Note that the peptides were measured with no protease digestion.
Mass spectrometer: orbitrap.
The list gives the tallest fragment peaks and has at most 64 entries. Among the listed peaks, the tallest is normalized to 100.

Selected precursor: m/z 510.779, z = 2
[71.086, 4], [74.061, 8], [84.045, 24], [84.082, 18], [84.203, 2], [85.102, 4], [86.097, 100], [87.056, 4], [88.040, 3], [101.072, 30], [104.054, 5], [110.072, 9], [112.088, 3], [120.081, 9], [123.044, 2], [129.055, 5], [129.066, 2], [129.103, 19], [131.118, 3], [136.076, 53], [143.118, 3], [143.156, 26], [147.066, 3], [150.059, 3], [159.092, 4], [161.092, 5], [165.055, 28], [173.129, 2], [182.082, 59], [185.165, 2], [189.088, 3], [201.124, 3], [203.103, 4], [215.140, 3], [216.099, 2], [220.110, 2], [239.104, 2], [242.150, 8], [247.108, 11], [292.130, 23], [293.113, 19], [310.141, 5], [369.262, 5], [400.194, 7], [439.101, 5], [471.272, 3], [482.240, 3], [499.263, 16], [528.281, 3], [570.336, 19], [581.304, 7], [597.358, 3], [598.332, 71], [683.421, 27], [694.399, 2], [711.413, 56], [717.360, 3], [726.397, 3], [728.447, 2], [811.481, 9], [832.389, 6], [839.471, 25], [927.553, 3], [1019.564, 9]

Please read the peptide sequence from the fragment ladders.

The 2+ precursor ion, m/z 510.779, has neutral mass 1019.543 Da.

From a start of one proton (1.007), the b ions read from the N-terminal end:
b(n) 400.194: +399.187 = residues left unassigned
b(n) 499.263: +99.069 = V
b(n) 598.332: +99.069 = V
b(n) 711.413: +113.081 = L/I
b(n) 839.471: +128.058 = Q
Remaining mass between the last b ion and MH+ - H2O: 163.07 = Y

Together the steps give [399.187 Da]VVLQY, with each open stretch written as its mass. I and L are not distinguished.

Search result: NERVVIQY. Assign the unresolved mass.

NER weighs 399.187, for the gap of 399.187.
Calculated mass 1019.540 Da; observed 1019.543 Da.

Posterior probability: 99%
Fragment assignments: {"182.082": "y_1", "310.141": "y_2", "400.194": "b_3", "499.263": "b_4", "598.332": "b_5", "711.413": "b_6", "839.471": "b_7", "292.130": "y_2-H2O", "293.113": "y_2-NH3", "482.240": "b_4-NH3", "581.304": "b_5-NH3", "87.056": "a_1", "216.099": "a_2", "570.336": "a_5", "683.421": "a_6", "811.481": "a_7", "242.150": "int. IQ", "84.045": "immonium E-H2O", "86.097": "immonium L/I", "101.072": "immonium Q", "112.088": "immonium R-NH3", "136.076": "immonium Y"}